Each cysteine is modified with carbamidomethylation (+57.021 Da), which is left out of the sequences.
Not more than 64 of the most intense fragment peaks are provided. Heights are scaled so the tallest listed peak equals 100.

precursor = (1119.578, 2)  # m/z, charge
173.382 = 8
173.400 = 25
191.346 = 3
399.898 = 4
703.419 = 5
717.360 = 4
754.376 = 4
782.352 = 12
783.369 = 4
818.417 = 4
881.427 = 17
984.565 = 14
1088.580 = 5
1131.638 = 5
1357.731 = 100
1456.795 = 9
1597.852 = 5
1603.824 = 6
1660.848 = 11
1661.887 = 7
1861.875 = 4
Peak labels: 984.565 = y9, 1131.638 = y10 +F, 1357.731 = y12 +PE, 1456.795 = y13 +V, 1603.824 = y14 +M(ox), 1660.848 = y15 +G, 782.352 = b7, 881.427 = b8 +V
Sequence: VAIYMGM(ox)VPEFPIALLACAR
Reliability: 85%
Other possibilities: something unlisted, probability 15%
Mods: oxidation on M7
Matched intensity: 68%
Backbone bonds with an ion: 6 of 19
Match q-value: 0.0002
Source protein: Acetate--CoA ligase (acsA2, A0A0D8FRT3)
Protein positions: 138-157

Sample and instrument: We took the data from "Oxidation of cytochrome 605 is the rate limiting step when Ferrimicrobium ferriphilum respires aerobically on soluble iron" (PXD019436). The analysed material came from Ferrimicrobium acidiphilum DSM 19497. Experimental condition: run type: fraction series; strain: DSM 19497; material: cells; fraction: basic reverse phase fraction 07. The protease here was trypsin. Data were collected with HCD fragmentation on Orbitrap Fusion.